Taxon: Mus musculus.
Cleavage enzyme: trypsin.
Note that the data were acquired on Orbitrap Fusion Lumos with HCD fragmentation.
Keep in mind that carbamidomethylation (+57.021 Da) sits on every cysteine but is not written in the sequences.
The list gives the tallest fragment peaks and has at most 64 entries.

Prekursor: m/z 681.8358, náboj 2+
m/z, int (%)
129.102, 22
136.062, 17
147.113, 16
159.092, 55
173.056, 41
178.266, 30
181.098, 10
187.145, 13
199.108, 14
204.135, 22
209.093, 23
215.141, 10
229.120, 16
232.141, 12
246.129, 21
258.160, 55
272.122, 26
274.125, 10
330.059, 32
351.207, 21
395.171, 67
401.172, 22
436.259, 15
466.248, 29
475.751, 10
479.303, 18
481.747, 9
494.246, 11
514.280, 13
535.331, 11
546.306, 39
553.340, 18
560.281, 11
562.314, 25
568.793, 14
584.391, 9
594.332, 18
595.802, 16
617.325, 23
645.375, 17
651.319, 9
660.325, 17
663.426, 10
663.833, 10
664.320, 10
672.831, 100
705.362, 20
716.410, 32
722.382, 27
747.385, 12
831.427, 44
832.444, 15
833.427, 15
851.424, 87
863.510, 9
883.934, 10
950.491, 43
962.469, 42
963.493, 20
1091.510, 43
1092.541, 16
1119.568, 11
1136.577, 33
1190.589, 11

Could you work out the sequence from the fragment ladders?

The precursor's neutral mass is 1361.657 Da, given m/z 681.8358 and charge 2+.

y series read C-terminus first; origin at water plus a proton (19.018):
y1 147.113: +128.095 = K
y2 204.135: +57.022 = G
y3 351.207: +147.072 = F
y4 479.303: +128.096 = K
y5 594.332: +115.029 = D
y6 722.382: +128.050 = Q
y7 851.424: +129.042 = E
y8 950.491: +99.067 = V
y9 1136.577: +186.086 = W
From the last y ion to the intact peptide (MH+): 226.09 = a gap, perhaps E + P

Together the steps give [226.09]WVEQDKFGK, with each open stretch written as its mass.

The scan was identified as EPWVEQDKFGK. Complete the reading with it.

The gap of 226.09 is EP, calculated 226.095.
The peptide's calculated mass is 1361.662 Da.

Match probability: 99%
What each peak is:
m/z 672.831: precursor-H2O²⁺
m/z 851.424: y7
m/z 395.171: b3-H2O
m/z 159.092: imm(W)
m/z 950.491: y8
m/z 1136.577: y9
m/z 722.382: y6
m/z 617.325: y10²⁺
m/z 209.093: b2-H2O
m/z 129.102: y1-H2O
m/z 204.135: y2
m/z 351.207: y3
m/z 705.362: y6-NH3
m/z 479.303: y4
m/z 594.332: y5
m/z 229.120: internal-VE
m/z 147.113: y1
m/z 833.427: y7-H2O
m/z 568.793: y9²⁺
m/z 199.108: a2
m/z 494.246: b4-H2O
m/z 1119.568: y9-NH3
m/z 560.281: y9-NH3²⁺
m/z 475.751: y8²⁺